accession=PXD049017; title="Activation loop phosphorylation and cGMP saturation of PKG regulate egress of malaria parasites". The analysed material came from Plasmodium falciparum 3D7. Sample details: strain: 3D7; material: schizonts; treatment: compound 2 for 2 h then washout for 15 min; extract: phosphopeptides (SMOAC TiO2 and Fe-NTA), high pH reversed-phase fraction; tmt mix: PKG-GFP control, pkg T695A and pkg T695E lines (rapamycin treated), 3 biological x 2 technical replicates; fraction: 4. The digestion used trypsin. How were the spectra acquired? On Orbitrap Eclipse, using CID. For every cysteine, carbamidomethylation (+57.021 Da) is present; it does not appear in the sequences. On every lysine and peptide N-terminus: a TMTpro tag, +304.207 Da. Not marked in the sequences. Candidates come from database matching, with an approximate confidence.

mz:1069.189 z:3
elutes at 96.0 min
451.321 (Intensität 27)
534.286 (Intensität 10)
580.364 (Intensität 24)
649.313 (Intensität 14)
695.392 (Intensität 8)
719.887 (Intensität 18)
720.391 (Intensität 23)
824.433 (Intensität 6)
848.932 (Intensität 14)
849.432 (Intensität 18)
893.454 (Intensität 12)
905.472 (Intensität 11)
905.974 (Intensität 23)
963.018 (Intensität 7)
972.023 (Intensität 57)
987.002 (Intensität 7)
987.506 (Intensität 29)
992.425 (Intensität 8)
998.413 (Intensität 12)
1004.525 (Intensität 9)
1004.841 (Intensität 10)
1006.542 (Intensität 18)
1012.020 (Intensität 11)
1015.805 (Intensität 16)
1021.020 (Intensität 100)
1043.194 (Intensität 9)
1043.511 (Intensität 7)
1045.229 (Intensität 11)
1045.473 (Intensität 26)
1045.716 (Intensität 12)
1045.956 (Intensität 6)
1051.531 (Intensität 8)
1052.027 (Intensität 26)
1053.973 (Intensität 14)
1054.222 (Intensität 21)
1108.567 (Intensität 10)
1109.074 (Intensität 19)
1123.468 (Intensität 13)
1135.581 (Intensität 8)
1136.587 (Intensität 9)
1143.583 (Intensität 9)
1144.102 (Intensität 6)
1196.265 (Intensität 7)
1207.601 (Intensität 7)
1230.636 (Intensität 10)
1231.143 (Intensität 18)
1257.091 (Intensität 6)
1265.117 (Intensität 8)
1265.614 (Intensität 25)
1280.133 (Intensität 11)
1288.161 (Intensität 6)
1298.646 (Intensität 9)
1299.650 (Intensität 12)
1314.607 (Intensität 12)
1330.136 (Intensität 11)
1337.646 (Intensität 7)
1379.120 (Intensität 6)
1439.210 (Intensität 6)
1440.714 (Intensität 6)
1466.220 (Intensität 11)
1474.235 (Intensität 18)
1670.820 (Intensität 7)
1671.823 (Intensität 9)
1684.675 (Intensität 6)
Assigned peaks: 451.321 (y1); 534.286 (b2); 580.364 (y2); 649.313 (b3); 695.392 (y3); 719.887 (b7 2+); 720.391 (b7 2+ M+1); 824.433 (y4); 848.932 (b9 2+); 849.432 (b9 2+ M+1); 893.454 (y5-H3PO4); 905.472 (b10 2+); 905.974 (b10 2+ M+1); 987.002 (b11 2+); 1006.542 (y6-H3PO4); 1051.531 (b12 2+); 1135.581 (y7-H3PO4); 1136.587 (y7-H3PO4 M+1); 1298.646 (y8-H3PO4); 1299.650 (y8-H3PO4 M+1)
Suggested sequence: NDDIKEDEELYELS[+79.9663]EDEK
Probability correct: 0.99
Other candidates: nothing close
Modified residues: phosphorylation on S14; Elemental formula: C116[13C]21H217N24[15N]6O54P; Calculated monoisotopic mass: 3204.5421 Da; Intensity explained: 30%; Backbone bonds with an ion: 11 of 17; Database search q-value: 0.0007; Protein: U3 small nucleolar RNA-associated protein 14, putative (PF3D7_0803100, Q8IAN1); Location: 1099-1116